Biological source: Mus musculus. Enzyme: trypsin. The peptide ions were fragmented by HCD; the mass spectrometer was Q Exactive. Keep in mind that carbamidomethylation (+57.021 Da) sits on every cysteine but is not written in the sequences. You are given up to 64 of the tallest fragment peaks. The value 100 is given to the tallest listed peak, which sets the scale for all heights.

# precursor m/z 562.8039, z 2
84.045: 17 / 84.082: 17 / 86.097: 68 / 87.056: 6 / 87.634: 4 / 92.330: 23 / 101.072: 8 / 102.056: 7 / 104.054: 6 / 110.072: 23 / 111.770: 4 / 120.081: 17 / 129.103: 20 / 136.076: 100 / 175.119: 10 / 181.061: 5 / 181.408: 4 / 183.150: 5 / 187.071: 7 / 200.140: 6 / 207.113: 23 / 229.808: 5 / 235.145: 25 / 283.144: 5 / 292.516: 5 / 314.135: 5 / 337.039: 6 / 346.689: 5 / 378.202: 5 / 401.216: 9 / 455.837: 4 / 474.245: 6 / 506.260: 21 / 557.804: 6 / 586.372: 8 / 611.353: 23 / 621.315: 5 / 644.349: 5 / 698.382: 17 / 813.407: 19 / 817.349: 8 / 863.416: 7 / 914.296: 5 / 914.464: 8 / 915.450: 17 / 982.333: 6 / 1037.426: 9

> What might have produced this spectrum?
LPTDSPIPER - 99%

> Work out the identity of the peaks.
86.097 (L/I immonium); 611.353 (y5); 506.260 (y9²⁺); 813.407 (y7); 698.382 (y6); 84.045 (E-H2O immonium); 175.119 (y1); 401.216 (y3); 914.464 (y8); 102.056 (E immonium); 314.135 (PTD internal); 183.150 (a2)

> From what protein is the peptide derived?
Exostosin-2 (Ext2, P70428), residues 71 to 80.